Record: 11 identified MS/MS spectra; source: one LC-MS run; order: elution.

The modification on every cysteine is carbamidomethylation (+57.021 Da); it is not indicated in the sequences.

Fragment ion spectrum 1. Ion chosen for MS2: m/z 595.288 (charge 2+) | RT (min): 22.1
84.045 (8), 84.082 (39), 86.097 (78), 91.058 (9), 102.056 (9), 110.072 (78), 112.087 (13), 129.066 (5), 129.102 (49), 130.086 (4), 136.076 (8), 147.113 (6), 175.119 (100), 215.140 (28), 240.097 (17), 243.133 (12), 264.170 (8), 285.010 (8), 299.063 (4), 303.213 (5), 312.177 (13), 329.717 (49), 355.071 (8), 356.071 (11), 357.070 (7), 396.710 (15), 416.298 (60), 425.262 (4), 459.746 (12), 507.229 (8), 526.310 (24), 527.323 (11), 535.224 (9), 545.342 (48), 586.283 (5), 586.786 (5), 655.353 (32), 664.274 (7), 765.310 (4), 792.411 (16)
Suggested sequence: [Gln->pyro-Glu]-QQGTHETLHR, 0.99
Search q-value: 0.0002
Annotation: [(84.045, "a1"), (86.097, "immonium L/I"), (102.056, "immonium E"), (110.072, "immonium H"), (112.087, "immonium R-NH3"), (175.119, "y1"), (215.140, "internal-TL"), (240.097, "b2"), (312.177, "y2"), (396.710, "y6++"), (425.262, "y3"), (507.229, "a5"), (526.310, "y4"), (535.224, "b5"), (586.283, "prec-H2O++"), (586.786, "prec-H2O++ iso1"), (655.353, "y5"), (664.274, "b6"), (765.310, "b7"), (792.411, "y6")]

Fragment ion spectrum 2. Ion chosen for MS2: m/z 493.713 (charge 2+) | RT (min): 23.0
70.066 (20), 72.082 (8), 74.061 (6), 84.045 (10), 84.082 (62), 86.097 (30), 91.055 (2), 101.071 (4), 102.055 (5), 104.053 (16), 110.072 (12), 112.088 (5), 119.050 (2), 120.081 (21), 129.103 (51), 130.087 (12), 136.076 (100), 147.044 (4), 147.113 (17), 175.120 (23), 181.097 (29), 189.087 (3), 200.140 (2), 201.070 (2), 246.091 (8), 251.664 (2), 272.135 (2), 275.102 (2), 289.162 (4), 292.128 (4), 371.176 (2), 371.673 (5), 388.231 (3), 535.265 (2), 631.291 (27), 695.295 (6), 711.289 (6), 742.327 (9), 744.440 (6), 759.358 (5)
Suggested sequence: YQCM[Oxidation]VNR, 0.99
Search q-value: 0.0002
Annotation: [(72.082, "immonium V"), (84.045, "immonium Q-NH3"), (101.071, "immonium Q"), (104.053, "immonium M"), (112.088, "immonium R-NH3"), (136.076, "immonium Y"), (175.120, "y1"), (272.135, "y2-NH3"), (275.102, "b2-NH3"), (289.162, "y2"), (292.128, "b2"), (388.231, "y3"), (535.265, "y4"), (695.295, "y5"), (759.358, "y6-CH4SO")]

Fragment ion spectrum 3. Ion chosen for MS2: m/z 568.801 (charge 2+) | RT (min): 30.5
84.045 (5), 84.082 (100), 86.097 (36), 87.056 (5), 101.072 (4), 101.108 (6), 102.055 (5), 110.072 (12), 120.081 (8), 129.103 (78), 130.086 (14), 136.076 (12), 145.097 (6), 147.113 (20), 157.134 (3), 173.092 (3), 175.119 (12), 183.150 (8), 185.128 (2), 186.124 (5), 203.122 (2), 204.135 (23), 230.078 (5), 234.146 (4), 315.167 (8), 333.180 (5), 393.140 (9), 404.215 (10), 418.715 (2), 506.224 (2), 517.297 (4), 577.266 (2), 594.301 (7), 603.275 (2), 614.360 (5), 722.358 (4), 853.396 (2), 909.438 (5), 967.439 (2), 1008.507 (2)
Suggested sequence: KVDNYLAEGK, 0.99
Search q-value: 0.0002
Annotation: [(84.045, "immonium E-H2O"), (84.082, "immonium K-NH3"), (86.097, "immonium L/I"), (87.056, "immonium N"), (101.108, "a1"), (102.055, "immonium E"), (129.103, "y1-H2O"), (130.086, "y1-NH3"), (136.076, "immonium Y"), (147.113, "y1"), (186.124, "y2-H2O"), (204.135, "y2"), (315.167, "y3-H2O"), (333.180, "y3"), (393.140, "internal-DNY"), (404.215, "y4"), (506.224, "internal-DNYL"), (517.297, "y5"), (603.275, "b5-NH3"), (909.438, "y8"), (1008.507, "y9")]

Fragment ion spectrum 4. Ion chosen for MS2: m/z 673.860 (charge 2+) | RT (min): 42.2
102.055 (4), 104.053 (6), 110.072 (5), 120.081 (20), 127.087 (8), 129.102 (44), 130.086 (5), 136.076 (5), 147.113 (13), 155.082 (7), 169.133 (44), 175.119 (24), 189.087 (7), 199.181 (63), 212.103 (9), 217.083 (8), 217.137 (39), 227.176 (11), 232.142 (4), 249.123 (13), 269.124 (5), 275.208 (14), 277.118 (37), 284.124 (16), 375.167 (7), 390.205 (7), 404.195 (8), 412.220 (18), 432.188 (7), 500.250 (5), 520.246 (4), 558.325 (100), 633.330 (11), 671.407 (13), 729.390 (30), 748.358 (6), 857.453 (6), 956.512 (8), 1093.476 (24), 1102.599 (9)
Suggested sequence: IMGPNYIPGEKK, 0.90
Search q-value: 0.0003
Annotation: [(102.055, "immonium E"), (104.053, "immonium M"), (129.102, "y1-H2O"), (130.086, "y1-NH3"), (136.076, "immonium Y"), (147.113, "y1"), (217.137, "a2"), (269.124, "internal-GPN"), (275.208, "y2"), (284.124, "internal-PGE"), (375.167, "internal-PNY"), (412.220, "internal-PGEK"), (432.188, "internal-GPNY"), (558.325, "y5"), (671.407, "y6"), (1102.599, "y10")]

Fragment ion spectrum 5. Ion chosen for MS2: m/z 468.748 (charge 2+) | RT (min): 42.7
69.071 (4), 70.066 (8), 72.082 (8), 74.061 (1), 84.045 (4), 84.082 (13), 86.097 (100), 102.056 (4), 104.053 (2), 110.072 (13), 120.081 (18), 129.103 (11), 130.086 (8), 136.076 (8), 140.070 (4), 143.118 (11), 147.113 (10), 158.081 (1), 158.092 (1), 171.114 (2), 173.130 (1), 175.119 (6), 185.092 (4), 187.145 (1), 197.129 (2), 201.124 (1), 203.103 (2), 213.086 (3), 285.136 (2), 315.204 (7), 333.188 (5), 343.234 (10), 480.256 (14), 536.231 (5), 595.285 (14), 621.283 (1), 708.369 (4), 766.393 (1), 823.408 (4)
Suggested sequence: IDLDFWK, 0.90
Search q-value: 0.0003
Annotation: [(84.082, "immonium K-NH3"), (86.097, "immonium L/I"), (120.081, "immonium F"), (129.103, "y1-H2O"), (130.086, "y1-NH3"), (147.113, "y1"), (201.124, "a2"), (333.188, "y2"), (480.256, "y3"), (595.285, "y4"), (708.369, "y5"), (823.408, "y6")]

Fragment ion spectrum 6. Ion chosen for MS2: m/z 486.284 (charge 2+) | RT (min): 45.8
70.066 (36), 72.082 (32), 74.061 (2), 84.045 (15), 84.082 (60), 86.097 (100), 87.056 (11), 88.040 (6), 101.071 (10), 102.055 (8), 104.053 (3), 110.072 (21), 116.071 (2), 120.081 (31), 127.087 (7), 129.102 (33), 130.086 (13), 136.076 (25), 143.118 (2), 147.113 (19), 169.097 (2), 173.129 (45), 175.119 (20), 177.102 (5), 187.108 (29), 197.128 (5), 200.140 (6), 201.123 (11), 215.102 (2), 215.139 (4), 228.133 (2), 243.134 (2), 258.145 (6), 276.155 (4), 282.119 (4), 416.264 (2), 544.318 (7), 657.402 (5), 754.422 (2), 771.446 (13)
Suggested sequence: SLNLQLQR, 0.99
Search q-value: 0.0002
Annotation: [(84.045, "immonium Q-NH3"), (86.097, "immonium L/I"), (87.056, "immonium N"), (101.071, "immonium Q"), (173.129, "a2"), (175.119, "y1"), (201.123, "b2"), (416.264, "y3"), (544.318, "y4"), (657.402, "y5"), (754.422, "y6-NH3"), (771.446, "y6")]

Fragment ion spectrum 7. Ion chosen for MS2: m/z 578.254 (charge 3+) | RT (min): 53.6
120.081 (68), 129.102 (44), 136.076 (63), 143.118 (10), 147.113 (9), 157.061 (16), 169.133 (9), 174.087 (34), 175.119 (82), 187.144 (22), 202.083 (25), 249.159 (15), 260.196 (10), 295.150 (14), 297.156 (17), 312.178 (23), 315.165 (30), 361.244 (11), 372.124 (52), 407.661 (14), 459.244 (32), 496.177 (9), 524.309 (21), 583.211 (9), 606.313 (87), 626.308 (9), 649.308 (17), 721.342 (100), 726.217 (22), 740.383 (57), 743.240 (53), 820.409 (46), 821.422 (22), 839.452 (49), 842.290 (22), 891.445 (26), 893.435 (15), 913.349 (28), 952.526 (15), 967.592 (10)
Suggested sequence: CSGDHADVAVDFFHR, 0.99
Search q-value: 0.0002
Annotation: [(120.081, "immonium F"), (175.119, "y1"), (295.150, "y2-NH3"), (312.178, "y2"), (372.124, "b7++"), (459.244, "y3"), (606.313, "y4"), (721.342, "y5"), (743.240, "b7"), (820.409, "y6"), (891.445, "y7"), (913.349, "b9")]

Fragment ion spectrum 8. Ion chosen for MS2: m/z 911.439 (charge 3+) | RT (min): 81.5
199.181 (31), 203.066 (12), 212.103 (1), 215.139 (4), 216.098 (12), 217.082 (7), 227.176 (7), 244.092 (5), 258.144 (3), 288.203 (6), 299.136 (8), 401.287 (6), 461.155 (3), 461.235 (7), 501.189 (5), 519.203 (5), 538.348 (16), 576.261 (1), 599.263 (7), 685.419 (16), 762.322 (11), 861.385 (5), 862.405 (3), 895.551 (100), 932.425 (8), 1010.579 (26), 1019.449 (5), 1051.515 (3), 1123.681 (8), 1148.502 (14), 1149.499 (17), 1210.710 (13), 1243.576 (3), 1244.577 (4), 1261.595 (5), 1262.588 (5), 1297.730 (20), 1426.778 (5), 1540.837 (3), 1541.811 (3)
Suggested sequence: SDSQTLATGSDENESSIDPIFHILR, 0.99
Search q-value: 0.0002
Annotation: [(199.181, "internal-IL-CO"), (203.066, "b2"), (215.139, "internal-TL"), (216.098, "internal-SQ"), (217.082, "internal-ES"), (227.176, "internal-IL"), (244.092, "internal-EN"), (288.203, "y2"), (401.287, "y3"), (501.189, "b5-H2O"), (519.203, "b5"), (538.348, "y4"), (685.419, "y5"), (861.385, "b9"), (895.551, "y7"), (1010.579, "y8"), (1123.681, "y9"), (1210.710, "y10"), (1297.730, "y11"), (1426.778, "y12"), (1540.837, "y13")]

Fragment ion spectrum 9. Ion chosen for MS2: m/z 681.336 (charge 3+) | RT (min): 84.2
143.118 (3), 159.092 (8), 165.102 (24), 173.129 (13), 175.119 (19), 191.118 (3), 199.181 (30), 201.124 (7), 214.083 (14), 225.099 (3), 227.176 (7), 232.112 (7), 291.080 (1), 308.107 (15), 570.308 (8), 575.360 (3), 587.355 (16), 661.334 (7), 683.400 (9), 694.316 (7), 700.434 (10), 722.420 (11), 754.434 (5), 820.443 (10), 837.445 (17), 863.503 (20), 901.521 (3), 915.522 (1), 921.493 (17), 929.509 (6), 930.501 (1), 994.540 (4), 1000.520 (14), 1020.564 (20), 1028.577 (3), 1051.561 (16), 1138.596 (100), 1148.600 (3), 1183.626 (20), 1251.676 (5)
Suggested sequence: FCVLDSHYVTHLFTFR, 0.99
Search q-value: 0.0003
Annotation: [(175.119, "y1"), (308.107, "b2"), (570.308, "y4"), (820.443, "y6"), (921.493, "y7"), (1020.564, "y8"), (1183.626, "y9")]

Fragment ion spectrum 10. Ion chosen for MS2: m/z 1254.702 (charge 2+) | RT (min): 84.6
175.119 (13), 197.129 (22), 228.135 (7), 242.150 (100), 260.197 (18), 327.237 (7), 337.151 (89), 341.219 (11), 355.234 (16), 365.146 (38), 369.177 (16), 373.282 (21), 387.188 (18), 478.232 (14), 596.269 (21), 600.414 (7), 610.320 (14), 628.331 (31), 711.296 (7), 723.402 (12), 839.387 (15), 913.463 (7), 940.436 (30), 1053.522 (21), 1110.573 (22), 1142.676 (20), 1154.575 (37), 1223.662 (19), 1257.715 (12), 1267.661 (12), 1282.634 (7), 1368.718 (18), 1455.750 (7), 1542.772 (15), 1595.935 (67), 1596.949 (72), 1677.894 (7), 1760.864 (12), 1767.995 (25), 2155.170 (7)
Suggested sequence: AAVIGDTIGDPLKDTSGPSLNILIK, 0.90
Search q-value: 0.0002
Annotation: [(242.150, "b3"), (260.197, "y2"), (327.237, "a4"), (341.219, "internal-LNI"), (355.234, "b4"), (373.282, "y3"), (387.188, "internal-IGDT"), (600.414, "y5"), (610.320, "b7-H2O"), (628.331, "b7"), (723.402, "b8-H2O"), (913.463, "b10"), (1142.676, "y11"), (1257.715, "y12"), (1595.935, "y15"), (1596.949, "y15 iso1"), (1767.995, "y17")]

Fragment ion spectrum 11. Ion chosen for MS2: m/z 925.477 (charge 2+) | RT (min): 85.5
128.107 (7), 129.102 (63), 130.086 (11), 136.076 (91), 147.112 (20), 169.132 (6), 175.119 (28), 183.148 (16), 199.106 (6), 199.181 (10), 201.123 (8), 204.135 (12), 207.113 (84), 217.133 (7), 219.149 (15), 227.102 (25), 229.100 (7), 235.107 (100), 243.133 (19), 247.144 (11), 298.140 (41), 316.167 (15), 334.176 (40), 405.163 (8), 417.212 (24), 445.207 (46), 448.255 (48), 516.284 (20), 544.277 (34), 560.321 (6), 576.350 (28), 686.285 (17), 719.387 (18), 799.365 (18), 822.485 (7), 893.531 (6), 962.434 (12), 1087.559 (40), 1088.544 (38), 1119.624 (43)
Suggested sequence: SFVFSYPEAFVKPFGK, 0.99
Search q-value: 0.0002
Annotation: [(129.102, "y1-H2O"), (130.086, "y1-NH3"), (136.076, "immonium Y"), (147.112, "y1"), (199.106, "internal-PE-CO"), (204.135, "y2"), (207.113, "a2"), (219.149, "internal-FV-CO"), (227.102, "internal-PE"), (235.107, "b2"), (247.144, "internal-FV"), (298.140, "internal-PEA"), (316.167, "b3-H2O"), (334.176, "b3"), (445.207, "internal-PEAF"), (448.255, "y4"), (544.277, "internal-PEAFV"), (560.321, "y10++"), (576.350, "y5"), (822.485, "y7"), (893.531, "y8"), (1119.624, "y10")]

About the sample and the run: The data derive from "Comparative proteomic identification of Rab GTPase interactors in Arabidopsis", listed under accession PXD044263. The sample was taken from Arabidopsis thaliana. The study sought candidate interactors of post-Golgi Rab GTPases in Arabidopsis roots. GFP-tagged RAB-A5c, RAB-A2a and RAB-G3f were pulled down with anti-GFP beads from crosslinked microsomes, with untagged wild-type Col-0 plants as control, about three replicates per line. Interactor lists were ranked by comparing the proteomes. Recorded for this sample: strain: Col-0; material: roots; treatment: naphthyl acetic acid; dose: 5 µM; time: 3 days after treatment (17 days growth); medium: 0.3x Murashige and Skoog, 1% sucrose, liquid; extract: anti-GFP co-immunoprecipitation of crosslinked microsomes. Proteins were digested with trypsin. Analysis was carried out on Q Exactive.